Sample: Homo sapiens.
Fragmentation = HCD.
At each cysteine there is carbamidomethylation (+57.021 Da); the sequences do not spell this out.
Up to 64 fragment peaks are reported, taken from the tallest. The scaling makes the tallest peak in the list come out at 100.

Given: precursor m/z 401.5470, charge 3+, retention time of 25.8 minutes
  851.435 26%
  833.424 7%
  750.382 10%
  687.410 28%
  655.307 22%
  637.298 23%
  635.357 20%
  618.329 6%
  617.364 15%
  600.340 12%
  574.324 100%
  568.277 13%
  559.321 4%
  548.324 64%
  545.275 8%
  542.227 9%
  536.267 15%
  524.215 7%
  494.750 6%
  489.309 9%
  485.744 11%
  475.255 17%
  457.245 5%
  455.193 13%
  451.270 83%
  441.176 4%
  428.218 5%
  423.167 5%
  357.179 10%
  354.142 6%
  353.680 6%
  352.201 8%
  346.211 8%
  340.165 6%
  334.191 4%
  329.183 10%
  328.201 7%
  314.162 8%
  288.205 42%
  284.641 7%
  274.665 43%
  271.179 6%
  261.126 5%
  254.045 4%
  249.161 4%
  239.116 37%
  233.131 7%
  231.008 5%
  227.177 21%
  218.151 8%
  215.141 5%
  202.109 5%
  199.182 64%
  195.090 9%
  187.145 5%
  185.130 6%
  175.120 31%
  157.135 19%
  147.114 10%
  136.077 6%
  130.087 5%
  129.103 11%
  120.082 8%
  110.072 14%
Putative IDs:
  ITHTDSPYIR (prob. 0.99)
Share of listed intensity explained: 56% | Stretches of unproven order: none
Identified fragments:
- y1, 175.120
- y2, 288.205
- y3, 451.270
- y4, 548.324
- y4^2, 274.665
- y5, 635.357
- y6, 750.382
- y7, 851.435
- y8^2, 494.750
- y9^2, 545.275
- b2, 215.141
- b3, 352.201
- b5, 568.277
- b5^2, 284.641
- b6, 655.307
- y2-NH3, 271.179
- y5-NH3, 618.329
- y7-H2O, 833.424
- y8-H2O^2, 485.744
- y9-H2O^2, 536.267
- b3-H2O, 334.191
- b6-H2O, 637.298
- a2, 187.145
- internal-PY-CO, 233.131
- internal-TH, 239.116
- internal-PY, 261.126
- internal-THT, 340.165
- internal-HTD, 354.142
- internal-HTDS, 441.176
- internal-THTD, 455.193
- imm. H, 110.072
- imm. Y, 136.077